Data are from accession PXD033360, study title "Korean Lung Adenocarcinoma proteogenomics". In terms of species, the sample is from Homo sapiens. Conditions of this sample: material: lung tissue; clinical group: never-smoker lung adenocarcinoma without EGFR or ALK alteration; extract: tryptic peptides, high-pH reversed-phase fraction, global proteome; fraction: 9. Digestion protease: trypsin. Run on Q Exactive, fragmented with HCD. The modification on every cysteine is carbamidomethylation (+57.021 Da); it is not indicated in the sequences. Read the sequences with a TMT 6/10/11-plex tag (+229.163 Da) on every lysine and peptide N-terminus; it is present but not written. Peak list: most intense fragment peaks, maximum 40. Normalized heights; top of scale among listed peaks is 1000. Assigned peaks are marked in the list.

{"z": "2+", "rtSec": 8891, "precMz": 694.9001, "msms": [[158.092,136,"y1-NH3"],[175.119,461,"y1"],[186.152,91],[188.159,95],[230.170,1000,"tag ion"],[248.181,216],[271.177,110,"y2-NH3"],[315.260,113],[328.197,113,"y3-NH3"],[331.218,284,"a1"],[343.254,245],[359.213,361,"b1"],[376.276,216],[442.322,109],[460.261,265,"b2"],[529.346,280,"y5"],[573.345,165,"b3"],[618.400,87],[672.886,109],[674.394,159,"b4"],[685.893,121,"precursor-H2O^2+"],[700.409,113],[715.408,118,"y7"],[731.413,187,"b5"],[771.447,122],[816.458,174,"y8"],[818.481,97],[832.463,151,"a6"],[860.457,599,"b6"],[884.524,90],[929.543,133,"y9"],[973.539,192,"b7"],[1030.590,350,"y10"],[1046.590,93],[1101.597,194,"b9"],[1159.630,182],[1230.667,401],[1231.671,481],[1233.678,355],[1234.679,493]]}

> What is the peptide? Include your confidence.
ETLTGELAGLR
Probability correct: 99%
Likely co-fragmented peptide: LVEEALEK (2+), giving 376.276 y1; 442.322 b2; 618.400 y3; 700.409 b4; 771.447 b5; 818.481 y5; 884.524 b6; 1046.590 y7